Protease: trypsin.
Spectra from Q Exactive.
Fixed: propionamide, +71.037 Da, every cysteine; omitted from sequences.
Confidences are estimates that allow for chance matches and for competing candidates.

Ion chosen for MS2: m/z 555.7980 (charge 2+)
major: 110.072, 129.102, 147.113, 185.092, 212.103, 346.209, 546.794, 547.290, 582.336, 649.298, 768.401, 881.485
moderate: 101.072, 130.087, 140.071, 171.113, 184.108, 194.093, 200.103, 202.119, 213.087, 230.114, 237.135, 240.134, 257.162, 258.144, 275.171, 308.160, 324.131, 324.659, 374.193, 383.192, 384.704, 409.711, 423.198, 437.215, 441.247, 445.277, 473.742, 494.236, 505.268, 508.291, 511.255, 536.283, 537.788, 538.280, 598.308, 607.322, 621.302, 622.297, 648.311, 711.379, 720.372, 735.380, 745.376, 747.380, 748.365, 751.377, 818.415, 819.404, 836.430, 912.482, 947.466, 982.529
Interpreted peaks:
m/z 147.113: y1 +K
m/z 275.171: y2 +Q
m/z 346.209: y3 +A
m/z 445.277: y4 +V
m/z 582.336: y5 +H
m/z 711.379: y6 +E
m/z 768.401: y7 +G
m/z 384.704: y7++
m/z 881.485: y8 +L
m/z 441.247: y8++
m/z 982.529: y9 +T
m/z 230.114: b2 +QT
m/z 836.430: b8
m/z 129.102: y1-H2O
m/z 130.087: y1-NH3
m/z 257.162: y2-H2O
m/z 258.144: y2-NH3
m/z 751.377: y7-NH3
m/z 212.103: b2-H2O
m/z 213.087: b2-NH3
m/z 511.255: b5-H2O
m/z 648.311: b6-H2O
m/z 649.298: b6-NH3
m/z 324.659: b6-H2O++
m/z 747.380: b7-H2O
m/z 748.365: b7-NH3
m/z 374.193: b7-H2O++
m/z 818.415: b8-H2O
m/z 819.404: b8-NH3
m/z 409.711: b8-H2O++
m/z 947.466: b9-NH3
m/z 473.742: b9-H2O++
m/z 101.072: a1
m/z 202.119: a2
m/z 546.794: precursor-H2O++
m/z 547.290: precursor-NH3++
m/z 171.113: internal-LG
m/z 200.103: internal-AQ
m/z 237.135: internal-HV
m/z 324.131: internal-GEH
m/z 423.198: internal-GEHV
m/z 437.215: internal-LGEH
m/z 110.072: imm(H)
Possible peptides:
- QTLGEHVAQK	0.99
Mods: none; Formula: C47H79N15O16; Monoisotopic mass: 1109.5829 Da; Mass error: -1.3 ppm; Matched intensity: 78%; Bonds covered: 9 of 9; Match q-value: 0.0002; Order not shown by the fragments: none